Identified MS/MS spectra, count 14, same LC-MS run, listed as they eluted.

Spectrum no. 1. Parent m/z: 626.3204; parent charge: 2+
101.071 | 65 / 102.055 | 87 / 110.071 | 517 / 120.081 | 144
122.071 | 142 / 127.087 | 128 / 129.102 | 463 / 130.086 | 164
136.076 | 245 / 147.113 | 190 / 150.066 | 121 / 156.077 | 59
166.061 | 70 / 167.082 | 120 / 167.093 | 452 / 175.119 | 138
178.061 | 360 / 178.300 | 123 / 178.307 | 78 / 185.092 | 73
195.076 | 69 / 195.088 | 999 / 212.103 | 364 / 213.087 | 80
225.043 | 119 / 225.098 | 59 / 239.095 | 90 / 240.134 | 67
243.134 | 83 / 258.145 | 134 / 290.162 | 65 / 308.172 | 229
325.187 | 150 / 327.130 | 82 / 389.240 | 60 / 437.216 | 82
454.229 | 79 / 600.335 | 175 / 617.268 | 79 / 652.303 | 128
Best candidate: GHLETNPNLEK
Certainty: 0.99
PTMs: none; Elemental formula: C53H86N16O19; Calculated monoisotopic mass: 1250.6255 Da; Share of listed intensity explained: 64%; Bond coverage: 6 of 10
Identified fragments: 102.055 E immonium, 110.071 H immonium, 129.102 y1-18, 130.086 y1-17, 147.113 y1, 167.093 a2, 195.088 b2, 212.103 internal NP, 243.134 internal LE, 258.145 y2-18, 290.162 b3-18, 308.172 b3, 325.187 internal PNL, 389.240 y3, 437.216 b4, 454.229 internal PNLE, 600.335 y5, 652.303 b6

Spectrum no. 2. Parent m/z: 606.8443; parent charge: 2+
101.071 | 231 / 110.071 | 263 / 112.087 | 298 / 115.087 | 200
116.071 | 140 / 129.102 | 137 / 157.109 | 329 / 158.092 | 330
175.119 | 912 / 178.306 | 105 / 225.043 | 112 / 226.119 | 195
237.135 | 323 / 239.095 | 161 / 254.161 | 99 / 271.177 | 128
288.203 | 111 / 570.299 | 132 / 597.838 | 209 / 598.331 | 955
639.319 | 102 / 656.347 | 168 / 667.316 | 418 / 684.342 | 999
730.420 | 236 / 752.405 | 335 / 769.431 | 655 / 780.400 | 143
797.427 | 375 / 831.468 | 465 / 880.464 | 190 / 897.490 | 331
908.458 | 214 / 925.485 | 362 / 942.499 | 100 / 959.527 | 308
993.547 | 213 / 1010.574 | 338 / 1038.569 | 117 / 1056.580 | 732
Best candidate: RPQTSNIQIR
Certainty: 0.99
PTMs: none; Elemental formula: C50H89N19O16; Calculated monoisotopic mass: 1211.6735 Da; Share of listed intensity explained: 84%; Bond coverage: 9 of 9
Identified fragments: 101.071 Q immonium, 112.087 R-17 immonium, 157.109 y1-18, 158.092 y1-17, 175.119 y1, 226.119 internal PQ, 237.135 b2-17, 254.161 b2, 271.177 y2-17, 288.203 y2, 570.299 b5, 597.838 prec-18(2+), 598.331 prec-17(2+), 656.347 a6, 667.316 b6-17, 684.342 b6, 730.420 y6, 769.431 a7, 780.400 b7-17, 797.427 b7, 831.468 y7, 897.490 a8, 908.458 b8-17, 925.485 b8, 942.499 y8-17, 959.527 y8, 1010.574 a9, 1038.569 b9, 1056.580 y9

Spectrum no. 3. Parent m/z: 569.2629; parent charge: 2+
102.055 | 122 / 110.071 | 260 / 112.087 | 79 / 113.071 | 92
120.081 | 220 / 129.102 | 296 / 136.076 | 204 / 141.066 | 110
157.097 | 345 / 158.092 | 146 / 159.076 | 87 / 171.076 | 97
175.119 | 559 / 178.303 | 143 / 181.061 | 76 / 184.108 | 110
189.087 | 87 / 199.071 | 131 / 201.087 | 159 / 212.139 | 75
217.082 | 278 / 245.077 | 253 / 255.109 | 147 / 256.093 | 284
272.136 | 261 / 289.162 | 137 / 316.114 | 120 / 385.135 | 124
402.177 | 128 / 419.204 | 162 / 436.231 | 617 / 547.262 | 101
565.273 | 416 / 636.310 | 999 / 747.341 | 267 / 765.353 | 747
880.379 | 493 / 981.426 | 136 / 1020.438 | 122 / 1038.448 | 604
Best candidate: VGTDEAEFNR
Certainty: 0.99
PTMs: none; Elemental formula: C47H72N14O19; Calculated monoisotopic mass: 1136.5098 Da; Share of listed intensity explained: 82%; Bond coverage: 9 of 9
Identified fragments: 102.055 E immonium, 112.087 R-17 immonium, 120.081 F immonium, 129.102 a2, 141.066 internal GT-18, 157.097 b2, 158.092 y1-17, 159.076 internal GT, 175.119 y1, 189.087 internal TD-28, 199.071 internal TD-18, 201.087 internal EA, 217.082 internal TD, 245.077 internal DE, 272.136 y2-17, 289.162 y2, 316.114 internal DEA, 419.204 y3-17, 436.231 y3, 547.262 y4-18, 565.273 y4, 636.310 y5, 747.341 y6-18, 765.353 y6, 880.379 y7, 981.426 y8, 1020.438 y9-18, 1038.448 y9

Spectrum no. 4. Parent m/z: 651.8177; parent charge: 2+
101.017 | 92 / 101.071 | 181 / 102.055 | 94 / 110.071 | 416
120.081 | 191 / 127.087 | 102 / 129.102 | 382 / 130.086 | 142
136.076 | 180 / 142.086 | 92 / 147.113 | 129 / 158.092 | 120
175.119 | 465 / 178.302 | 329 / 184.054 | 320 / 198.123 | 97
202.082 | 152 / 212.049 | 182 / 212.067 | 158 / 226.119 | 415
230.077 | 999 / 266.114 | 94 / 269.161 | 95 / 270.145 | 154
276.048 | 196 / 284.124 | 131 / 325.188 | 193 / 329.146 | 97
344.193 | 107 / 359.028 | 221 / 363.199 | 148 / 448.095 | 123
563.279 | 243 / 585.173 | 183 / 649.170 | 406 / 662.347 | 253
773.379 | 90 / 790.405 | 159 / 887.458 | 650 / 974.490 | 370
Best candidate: DNVSPQVAESTR
Certainty: 0.99
PTMs: none; Elemental formula: C52H87N17O22; Calculated monoisotopic mass: 1301.6212 Da; Share of listed intensity explained: 53%; Bond coverage: 8 of 11
Identified fragments: 101.071 Q immonium, 102.055 E immonium, 158.092 y1-17, 175.119 y1, 198.123 internal PQ-28, 202.082 a2, 212.067 b2-18, 226.119 internal PQ, 230.077 b2, 325.188 internal PQV, 329.146 b3, 363.199 y3, 563.279 y5, 662.347 y6, 773.379 y7-17, 790.405 y7, 887.458 y8, 974.490 y9

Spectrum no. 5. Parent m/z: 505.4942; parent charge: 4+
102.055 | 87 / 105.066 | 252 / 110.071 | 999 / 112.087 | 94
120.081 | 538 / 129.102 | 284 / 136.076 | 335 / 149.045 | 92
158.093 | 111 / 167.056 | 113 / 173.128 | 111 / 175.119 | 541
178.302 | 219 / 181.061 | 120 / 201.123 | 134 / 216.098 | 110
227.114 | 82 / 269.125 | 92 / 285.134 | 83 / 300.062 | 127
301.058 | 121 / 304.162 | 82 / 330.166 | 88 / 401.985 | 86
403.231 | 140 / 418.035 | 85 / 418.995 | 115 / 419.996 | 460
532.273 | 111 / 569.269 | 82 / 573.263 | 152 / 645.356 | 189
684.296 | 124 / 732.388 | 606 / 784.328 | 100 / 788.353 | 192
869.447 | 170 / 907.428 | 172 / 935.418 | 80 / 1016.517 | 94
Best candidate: SQSRVDDSQFHSLEVER
Certainty: 0.99
PTMs: none; Elemental formula: C83H131N27O32; Calculated monoisotopic mass: 2017.9453 Da; Share of listed intensity explained: 58%; Bond coverage: 10 of 16
Identified fragments: 102.055 E immonium, 110.071 H immonium, 112.087 R-17 immonium, 120.081 F immonium, 158.093 y1-17, 173.128 internal SL-28, 175.119 y1, 201.123 internal SL, 216.098 b2, 285.134 internal FH, 304.162 y2, 330.166 internal SLE, 403.231 y3, 532.273 y4, 645.356 y5, 732.388 y6, 788.353 b7, 869.447 y7, 1016.517 y8

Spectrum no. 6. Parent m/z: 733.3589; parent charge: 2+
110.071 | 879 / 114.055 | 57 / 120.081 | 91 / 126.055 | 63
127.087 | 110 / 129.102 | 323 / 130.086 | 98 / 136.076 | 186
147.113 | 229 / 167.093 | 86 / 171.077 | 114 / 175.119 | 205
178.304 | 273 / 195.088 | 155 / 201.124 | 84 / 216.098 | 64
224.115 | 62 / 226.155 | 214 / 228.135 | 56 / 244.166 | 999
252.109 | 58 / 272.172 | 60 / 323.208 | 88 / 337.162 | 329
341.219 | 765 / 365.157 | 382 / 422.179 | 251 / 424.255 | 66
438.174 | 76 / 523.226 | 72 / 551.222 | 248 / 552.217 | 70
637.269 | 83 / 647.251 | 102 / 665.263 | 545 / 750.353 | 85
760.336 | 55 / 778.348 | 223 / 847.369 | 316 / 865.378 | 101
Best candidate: [Acetyl]-AGGHGENISIM[Oxidation]PPK
Certainty: 0.99
PTMs: acetylation on the N-terminus and oxidation on M11; Elemental formula: C62H100N18O21S; Calculated monoisotopic mass: 1464.7031 Da; Share of listed intensity explained: 86%; Bond coverage: 11 of 13
Identified fragments: 110.071 H immonium, 114.055 b1, 129.102 y1-18, 130.086 y1-17, 147.113 y1, 167.093 internal GH-28, 171.077 b2, 195.088 internal GH, 201.124 internal IS, 226.155 y2-18, 228.135 internal NI, 244.166 y2, 252.109 internal GGH, 323.208 y3-18, 337.162 a4, 341.219 y3, 365.157 b4, 422.179 b5, 424.255 y4-64, 438.174 internal HGEN, 523.226 a6, 551.222 b6, 637.269 a7, 647.251 b7-18, 665.263 b7, 750.353 a8, 760.336 b8-18, 778.348 b8, 847.369 b9-18, 865.378 b9

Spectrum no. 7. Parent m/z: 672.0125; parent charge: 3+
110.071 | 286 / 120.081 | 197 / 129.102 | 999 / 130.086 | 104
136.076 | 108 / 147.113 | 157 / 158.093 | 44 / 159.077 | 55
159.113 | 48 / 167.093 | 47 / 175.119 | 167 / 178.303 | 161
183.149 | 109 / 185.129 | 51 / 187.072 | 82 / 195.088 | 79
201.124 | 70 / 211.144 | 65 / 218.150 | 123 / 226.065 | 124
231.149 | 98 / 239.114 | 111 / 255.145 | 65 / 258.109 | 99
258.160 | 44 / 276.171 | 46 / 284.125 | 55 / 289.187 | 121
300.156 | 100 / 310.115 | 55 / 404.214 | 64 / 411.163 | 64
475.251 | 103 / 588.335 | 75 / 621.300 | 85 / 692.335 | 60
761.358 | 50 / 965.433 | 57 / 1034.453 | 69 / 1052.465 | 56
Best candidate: KFPITHGDASADSVLADAAK
Certainty: 0.90
PTMs: none; Elemental formula: C88H140N24O30; Calculated monoisotopic mass: 2013.0167 Da; Share of listed intensity explained: 61%; Bond coverage: 7 of 19
Identified fragments: 110.071 H immonium, 120.081 F immonium, 129.102 y1-18, 130.086 y1-17, 147.113 y1, 201.124 y2-17, 218.150 y2, 258.109 internal ADA, 258.160 b2-18, 276.171 b2, 289.187 y3, 300.156 internal LAD, 310.115 internal HGD, 404.214 y4, 411.163 internal THGD, 475.251 y5, 588.335 y6, 621.300 internal PITHGD

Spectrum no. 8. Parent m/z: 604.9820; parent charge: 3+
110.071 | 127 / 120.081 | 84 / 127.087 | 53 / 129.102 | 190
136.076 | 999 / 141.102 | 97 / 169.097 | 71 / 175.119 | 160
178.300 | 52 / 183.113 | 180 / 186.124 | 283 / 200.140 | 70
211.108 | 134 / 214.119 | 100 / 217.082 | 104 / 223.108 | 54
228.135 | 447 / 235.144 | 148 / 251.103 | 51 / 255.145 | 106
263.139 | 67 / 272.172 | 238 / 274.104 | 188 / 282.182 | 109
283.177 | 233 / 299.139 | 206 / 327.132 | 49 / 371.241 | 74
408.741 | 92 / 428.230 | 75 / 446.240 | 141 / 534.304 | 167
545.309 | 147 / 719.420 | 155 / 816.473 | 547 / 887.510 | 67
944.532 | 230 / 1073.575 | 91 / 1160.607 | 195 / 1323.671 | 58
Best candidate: INVYYSEGAPGKYVPR
Certainty: 0.99
PTMs: none; Elemental formula: C84H125N21O24; Calculated monoisotopic mass: 1811.9206 Da; Share of listed intensity explained: 87%; Bond coverage: 12 of 15
Identified fragments: 136.076 Y immonium, 141.102 internal AP-28, 169.097 internal AP, 175.119 y1, 186.124 y3(2+), 200.140 a2, 211.108 b2-17, 214.119 internal NV, 217.082 internal SE, 223.108 internal YS-28, 228.135 b2, 235.144 internal VY-28, 251.103 internal YS, 255.145 y2-17, 263.139 internal VY, 272.172 y2, 274.104 internal SEG, 283.177 internal PGK, 299.139 internal YY-28, 327.132 internal YY, 371.241 y3, 408.741 y7(2+), 446.240 internal PGKY, 534.304 y4, 545.309 internal PGKYV, 719.420 y6, 816.473 y7, 887.510 y8, 944.532 y9, 1073.575 y10, 1160.607 y11, 1323.671 y12

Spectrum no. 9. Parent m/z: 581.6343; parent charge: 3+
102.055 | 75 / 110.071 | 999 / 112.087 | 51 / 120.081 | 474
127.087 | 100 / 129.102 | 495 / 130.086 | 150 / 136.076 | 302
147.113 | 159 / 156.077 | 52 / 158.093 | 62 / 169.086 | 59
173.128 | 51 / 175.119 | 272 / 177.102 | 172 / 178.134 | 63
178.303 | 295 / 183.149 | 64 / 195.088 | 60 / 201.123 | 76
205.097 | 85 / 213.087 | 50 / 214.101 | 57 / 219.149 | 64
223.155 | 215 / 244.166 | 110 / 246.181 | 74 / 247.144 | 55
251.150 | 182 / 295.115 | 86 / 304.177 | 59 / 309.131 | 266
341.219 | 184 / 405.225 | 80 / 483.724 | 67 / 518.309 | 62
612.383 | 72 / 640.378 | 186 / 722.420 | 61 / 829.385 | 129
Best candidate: HLASSGFEHVFVGEVK
Certainty: 0.90
PTMs: none; Elemental formula: C80H119N21O23; Calculated monoisotopic mass: 1741.8788 Da; Share of listed intensity explained: 56%; Bond coverage: 5 of 15
Identified fragments: 102.055 E immonium, 110.071 H immonium, 120.081 F immonium, 129.102 y1-18, 130.086 y1-17, 147.113 y1, 177.102 internal GF-28, 205.097 internal GF, 219.149 internal VF-28, 223.155 a2, 246.181 y2, 247.144 internal VF, 251.150 b2, 304.177 b3-18, 483.724 b9(2+), 829.385 b8

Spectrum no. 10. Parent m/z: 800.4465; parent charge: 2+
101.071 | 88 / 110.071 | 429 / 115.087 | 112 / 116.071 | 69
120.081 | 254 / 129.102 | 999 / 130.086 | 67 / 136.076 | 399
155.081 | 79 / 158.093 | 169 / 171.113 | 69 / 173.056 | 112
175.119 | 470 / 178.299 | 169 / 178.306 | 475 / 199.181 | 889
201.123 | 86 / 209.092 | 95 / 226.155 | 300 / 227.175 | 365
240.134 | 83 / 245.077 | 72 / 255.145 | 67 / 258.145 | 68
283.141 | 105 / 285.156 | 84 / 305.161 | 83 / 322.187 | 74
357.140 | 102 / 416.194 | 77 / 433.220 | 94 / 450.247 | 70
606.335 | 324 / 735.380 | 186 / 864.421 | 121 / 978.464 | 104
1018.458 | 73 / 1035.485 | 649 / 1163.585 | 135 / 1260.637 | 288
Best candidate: LLLPKGNEEGVQFR
Certainty: 0.99
PTMs: none; Elemental formula: C72H118N20O21; Calculated monoisotopic mass: 1598.8780 Da; Share of listed intensity explained: 56%; Bond coverage: 11 of 13
Identified fragments: 101.071 Q immonium, 120.081 F immonium, 158.093 y1-17, 175.119 y1, 199.181 a2, 226.155 internal PK, 227.175 b2, 285.156 internal GVQ, 305.161 y2-17, 322.187 y2, 433.220 y3-17, 450.247 y3, 606.335 y5, 735.380 y6, 864.421 y7, 978.464 y8, 1018.458 y9-17, 1035.485 y9, 1163.585 y10, 1260.637 y11

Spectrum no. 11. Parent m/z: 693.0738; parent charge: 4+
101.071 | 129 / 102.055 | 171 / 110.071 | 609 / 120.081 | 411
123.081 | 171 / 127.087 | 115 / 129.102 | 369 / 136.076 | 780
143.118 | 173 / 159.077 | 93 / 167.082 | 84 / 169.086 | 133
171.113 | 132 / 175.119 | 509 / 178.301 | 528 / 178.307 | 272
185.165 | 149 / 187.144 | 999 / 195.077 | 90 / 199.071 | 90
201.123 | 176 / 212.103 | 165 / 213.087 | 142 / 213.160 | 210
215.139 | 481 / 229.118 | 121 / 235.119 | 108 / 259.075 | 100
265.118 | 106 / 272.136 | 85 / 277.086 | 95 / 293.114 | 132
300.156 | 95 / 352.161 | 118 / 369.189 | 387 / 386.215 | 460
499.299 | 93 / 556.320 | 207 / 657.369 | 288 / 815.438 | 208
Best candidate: TLVEM[Oxidation]TESHQTLEM[Oxidation]YESATGIPNR
Certainty: 0.90
PTMs: oxidation on M5 and oxidation on M14; Elemental formula: C115H185N31O44S2; Calculated monoisotopic mass: 2768.2633 Da; Share of listed intensity explained: 72%; Bond coverage: 7 of 23
Identified fragments: 101.071 Q immonium, 102.055 E immonium, 110.071 H immonium, 136.076 Y immonium, 143.118 internal GI-28, 159.077 internal SA, 171.113 internal GI, 175.119 y1, 185.165 internal LV-28, 187.144 a2, 201.123 internal VE-28, 212.103 internal PN, 213.160 internal LV, 215.139 b2, 229.118 internal VE, 259.075 internal EM[Oxidation]-18, 265.118 internal YE-28, 272.136 y2-17, 277.086 internal EM[Oxidation], 293.114 internal YE, 369.189 y3-17, 386.215 y3, 499.299 y4, 556.320 y5, 657.369 y6, 815.438 y8

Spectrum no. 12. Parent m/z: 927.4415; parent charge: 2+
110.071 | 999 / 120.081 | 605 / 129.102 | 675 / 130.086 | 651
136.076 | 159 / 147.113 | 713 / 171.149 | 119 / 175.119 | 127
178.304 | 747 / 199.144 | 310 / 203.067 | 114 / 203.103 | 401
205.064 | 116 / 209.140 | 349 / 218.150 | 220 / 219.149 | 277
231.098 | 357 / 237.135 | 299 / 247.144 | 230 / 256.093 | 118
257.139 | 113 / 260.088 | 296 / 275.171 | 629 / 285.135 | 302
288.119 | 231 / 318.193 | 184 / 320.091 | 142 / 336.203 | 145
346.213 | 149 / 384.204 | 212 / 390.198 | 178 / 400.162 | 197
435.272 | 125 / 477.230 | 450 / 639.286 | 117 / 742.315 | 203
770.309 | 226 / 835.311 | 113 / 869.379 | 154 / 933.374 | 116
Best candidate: TEGM[Oxidation]DFHVVVFVSDGAK
Certainty: 0.99
PTMs: oxidation on M4; Elemental formula: C82H124N20O27S; Calculated monoisotopic mass: 1852.8666 Da; Share of listed intensity explained: 85%; Bond coverage: 8 of 16
Identified fragments: 110.071 H immonium, 120.081 F immonium, 129.102 y1-18, 130.086 y1-17, 147.113 y1, 171.149 internal VV-28, 199.144 internal VV, 203.067 internal SD, 203.103 a2, 205.064 internal GM[Oxidation], 209.140 internal HV-28, 218.150 y2, 219.149 internal VF-28, 231.098 b2, 237.135 internal HV, 247.144 internal VF, 257.139 internal FH-28, 260.088 internal SDG, 275.171 y3, 285.135 internal FH, 288.119 b3, 320.091 internal GM[Oxidation]D, 336.203 internal HVV, 346.213 internal VVF, 384.204 internal FHV, 390.198 y4, 400.162 internal DFH, 435.272 internal HVVV, 477.230 y5, 770.309 b7-64, 869.379 b8-64, 933.374 b8

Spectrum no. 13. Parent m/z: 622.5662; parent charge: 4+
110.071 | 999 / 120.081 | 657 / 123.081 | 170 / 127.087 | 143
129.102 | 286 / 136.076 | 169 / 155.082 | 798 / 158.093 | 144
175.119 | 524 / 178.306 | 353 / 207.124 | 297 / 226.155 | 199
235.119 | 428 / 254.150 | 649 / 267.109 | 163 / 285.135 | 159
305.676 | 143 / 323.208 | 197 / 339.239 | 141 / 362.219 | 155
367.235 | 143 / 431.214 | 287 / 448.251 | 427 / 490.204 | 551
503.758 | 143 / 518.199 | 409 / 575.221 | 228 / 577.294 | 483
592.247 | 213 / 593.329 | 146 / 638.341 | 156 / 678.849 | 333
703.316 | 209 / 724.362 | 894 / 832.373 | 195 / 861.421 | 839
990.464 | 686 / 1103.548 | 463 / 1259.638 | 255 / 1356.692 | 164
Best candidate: [Gln->pyro-Glu]-QGDPHGKFALPPGVLEHFETATR
Certainty: 0.99
PTMs: cyclisation to pyroglutamate on the N-terminus; Elemental formula: C113H167N31O33; Calculated monoisotopic mass: 2486.2343 Da; Share of listed intensity explained: 85%; Bond coverage: 12 of 22
Identified fragments: 110.071 H immonium, 120.081 F immonium, 127.087 internal PG-28, 155.082 internal PG, 158.093 y1-17, 175.119 y1, 207.124 internal PH-28, 235.119 internal PH, 254.150 internal PGV, 267.109 internal EH, 285.135 internal HF, 367.235 internal PGVL, 431.214 y7(2+), 448.251 y4, 490.204 a5, 518.199 b5, 575.221 b6, 577.294 y5, 593.329 internal PPGVLE, 638.341 internal PHGKFA, 678.849 y12(2+), 703.316 b7, 724.362 y6, 832.373 b8-18, 861.421 y7, 990.464 y8, 1103.548 y9, 1259.638 y11, 1356.692 y12

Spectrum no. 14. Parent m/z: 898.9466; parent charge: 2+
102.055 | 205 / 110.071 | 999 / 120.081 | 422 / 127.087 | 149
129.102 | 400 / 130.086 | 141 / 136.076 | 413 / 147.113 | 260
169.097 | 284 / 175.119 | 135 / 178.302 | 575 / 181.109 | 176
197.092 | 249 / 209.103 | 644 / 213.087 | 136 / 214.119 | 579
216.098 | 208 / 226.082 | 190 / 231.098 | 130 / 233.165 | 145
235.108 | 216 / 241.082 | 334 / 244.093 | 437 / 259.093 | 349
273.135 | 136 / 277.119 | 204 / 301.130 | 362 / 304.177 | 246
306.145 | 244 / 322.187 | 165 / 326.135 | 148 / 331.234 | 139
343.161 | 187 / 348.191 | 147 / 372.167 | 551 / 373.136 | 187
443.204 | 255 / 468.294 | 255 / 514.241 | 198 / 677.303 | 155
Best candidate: VNEEEFIYAAYHAIK
Certainty: 0.90
PTMs: none; Elemental formula: C84H121N19O25; Calculated monoisotopic mass: 1795.8781 Da; Share of listed intensity explained: 52%; Bond coverage: 5 of 14
Identified fragments: 102.055 E immonium, 110.071 H immonium, 120.081 F immonium, 129.102 y1-18, 130.086 y1-17, 136.076 Y immonium, 147.113 y1, 197.092 b2-17, 214.119 b2, 306.145 internal YAA, 322.187 internal HAI, 326.135 b3-17, 331.234 y3, 343.161 b3, 348.191 internal IYA, 372.167 internal AYH, 373.136 internal NEE, 443.204 internal AAYH, 468.294 y4

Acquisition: Sample origin: Scylla paramamosain. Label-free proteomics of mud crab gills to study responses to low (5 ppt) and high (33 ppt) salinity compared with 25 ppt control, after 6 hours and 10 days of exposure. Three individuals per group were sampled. Gill proteins extracted with 8 M urea and sonication, cleaned up, separated by SDS-PAGE in five fractions, in-gel trypsin digestion, fractions pooled; C18 nanoLC with 194 min gradient on Orbitrap Fusion Lumos, DDA HCD; MaxQuant LFQ. For digestion, trypsin was used. Run on Orbitrap Fusion Lumos, fragmented with HCD.